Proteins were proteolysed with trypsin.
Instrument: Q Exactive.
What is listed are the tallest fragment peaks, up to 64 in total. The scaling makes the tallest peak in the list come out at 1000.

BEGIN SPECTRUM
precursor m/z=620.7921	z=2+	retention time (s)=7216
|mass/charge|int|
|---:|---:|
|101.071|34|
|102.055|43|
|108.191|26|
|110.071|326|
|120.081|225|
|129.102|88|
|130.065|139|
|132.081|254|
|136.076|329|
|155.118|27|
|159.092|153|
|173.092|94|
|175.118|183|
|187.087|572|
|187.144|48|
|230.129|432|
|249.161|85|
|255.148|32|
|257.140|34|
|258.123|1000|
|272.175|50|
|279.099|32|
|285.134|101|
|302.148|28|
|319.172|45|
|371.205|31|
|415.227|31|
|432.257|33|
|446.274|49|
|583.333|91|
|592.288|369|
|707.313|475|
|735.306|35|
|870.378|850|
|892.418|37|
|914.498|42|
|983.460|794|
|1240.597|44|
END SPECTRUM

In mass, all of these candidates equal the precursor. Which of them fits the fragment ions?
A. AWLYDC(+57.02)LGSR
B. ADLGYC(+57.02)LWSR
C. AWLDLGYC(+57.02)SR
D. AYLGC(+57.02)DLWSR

A, that is, AWLYDC(+57.02)LGSR. Compare the matched b and y ions: 9 for A, 1 for B, 5 for C and 1 for D.

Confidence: 99%
Peaks accounted for: 258.123: b2; 870.378: y7; 983.460: y8; 707.313: y6; 230.129: a2; 592.288: y5; 136.076: imm. Y; 175.118: y1; 159.092: imm. W; 319.172: y3; 432.257: y4; 279.099: internal YD; 371.205: b3; 415.227: y4-NH3; 302.148: y3-NH3